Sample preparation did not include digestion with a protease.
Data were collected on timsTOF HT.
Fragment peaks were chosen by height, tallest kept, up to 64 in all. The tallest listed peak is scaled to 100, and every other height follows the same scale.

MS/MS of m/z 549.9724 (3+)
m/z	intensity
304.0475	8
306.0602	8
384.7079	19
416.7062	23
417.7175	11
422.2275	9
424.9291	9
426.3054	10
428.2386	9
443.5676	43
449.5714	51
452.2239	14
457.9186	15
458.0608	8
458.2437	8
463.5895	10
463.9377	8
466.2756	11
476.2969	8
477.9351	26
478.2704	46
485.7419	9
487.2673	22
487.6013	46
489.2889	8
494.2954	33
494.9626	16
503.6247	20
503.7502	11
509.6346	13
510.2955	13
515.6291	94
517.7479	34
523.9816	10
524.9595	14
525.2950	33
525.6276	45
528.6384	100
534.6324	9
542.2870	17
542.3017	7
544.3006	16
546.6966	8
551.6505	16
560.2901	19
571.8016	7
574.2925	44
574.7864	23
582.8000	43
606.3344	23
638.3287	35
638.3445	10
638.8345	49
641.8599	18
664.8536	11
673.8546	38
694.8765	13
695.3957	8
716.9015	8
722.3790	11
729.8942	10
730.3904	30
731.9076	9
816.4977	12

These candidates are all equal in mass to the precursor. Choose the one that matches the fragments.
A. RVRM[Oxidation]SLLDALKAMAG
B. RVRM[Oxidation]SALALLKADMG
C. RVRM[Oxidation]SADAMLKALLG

RVRM[Oxidation]SADAMLKALLG, labeled C.

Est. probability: 99%
Fragment ions: {"528.6384": "parent-CH4SO+++", "574.2925": "b10++", "673.8546": "b12++", "517.7479": "b9++", "730.3904": "b13++", "416.7062": "b7++", "542.2870": "b4-NH3", "544.3006": "parent-NH3+++", "452.2239": "b8++", "816.4977": "y8", "466.2756": "y9++", "664.8536": "b12-H2O++", "638.3445": "b11++"}